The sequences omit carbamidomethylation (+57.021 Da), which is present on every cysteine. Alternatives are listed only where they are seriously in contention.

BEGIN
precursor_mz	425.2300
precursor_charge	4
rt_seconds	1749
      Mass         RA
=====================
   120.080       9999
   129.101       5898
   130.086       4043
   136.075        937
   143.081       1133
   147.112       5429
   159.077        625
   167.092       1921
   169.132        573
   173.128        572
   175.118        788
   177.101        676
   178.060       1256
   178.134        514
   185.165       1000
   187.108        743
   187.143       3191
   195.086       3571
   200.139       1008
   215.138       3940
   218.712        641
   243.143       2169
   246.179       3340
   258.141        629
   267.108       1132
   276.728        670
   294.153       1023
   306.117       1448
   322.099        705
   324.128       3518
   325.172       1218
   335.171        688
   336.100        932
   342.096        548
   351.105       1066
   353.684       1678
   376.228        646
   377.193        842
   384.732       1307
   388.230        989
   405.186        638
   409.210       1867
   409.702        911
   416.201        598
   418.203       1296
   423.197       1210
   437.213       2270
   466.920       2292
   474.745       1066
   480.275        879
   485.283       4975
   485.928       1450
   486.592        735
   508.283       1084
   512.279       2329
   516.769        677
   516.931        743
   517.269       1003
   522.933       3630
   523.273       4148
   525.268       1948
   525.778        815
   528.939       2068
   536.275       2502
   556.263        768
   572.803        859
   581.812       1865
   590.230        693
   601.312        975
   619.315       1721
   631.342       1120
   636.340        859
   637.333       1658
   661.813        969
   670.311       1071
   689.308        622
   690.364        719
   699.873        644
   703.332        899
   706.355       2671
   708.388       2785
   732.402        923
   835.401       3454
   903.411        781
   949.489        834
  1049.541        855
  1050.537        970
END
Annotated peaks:
- y(1) +K, 147.112
- y(2) +V, 246.179
- y(4) +HE, 512.279
- y(5)^2 +H, 325.172
- y(6) +G, 706.355
- y(6)^2, 353.684
- y(7) +E, 835.401
- y(7)^2, 418.203
- y(8)^2 +I, 474.745
- y(9) +T, 1049.541
- y(9)^2, 525.268
- y(10)^2 +L, 581.812
- y(11)^2 +V, 631.342
- y(12)^2 +H, 699.873
- y(12)^3, 466.920
- y(13)^3 +G, 485.928
- y(14)^3 +E, 528.939
- b(4), 437.213
- b(5) +V, 536.275
- y(1)-H2O, 129.101
- y(1)-NH3, 130.086
- y(10)-H2O^2, 572.803
- b(7)-H2O, 732.402
- a(2), 215.138
- a(5), 508.283
- internal GHV, 294.153
- internal EGH-H2O, 306.117
- internal EGH, 324.128
- internal EGHV, 423.197
- y(9) 13C, 1050.537
Call: LEGHVLTIEGHHEVK [99%]
Mods: none
Monoisotopic mass: 1696.8897 Da
Precursor error: +0.7 ppm
Matched intensity: 45%
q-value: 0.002
Source protein: Stress-induced protein 1 (sip-1, Q20363)
Taxon: Caenorhabditis elegans
Precursor neutral mass: 1696.891 Da

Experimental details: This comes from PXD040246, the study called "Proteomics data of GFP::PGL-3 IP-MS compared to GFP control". Taxon: Caenorhabditis elegans. Recorded for this sample: material: embryos; treatment: heat stress (26 °C); extract: GFP-Trap immunoprecipitation. Digestion was done with trypsin. Instrument = Orbitrap Exploris 480; fragmentation = HCD.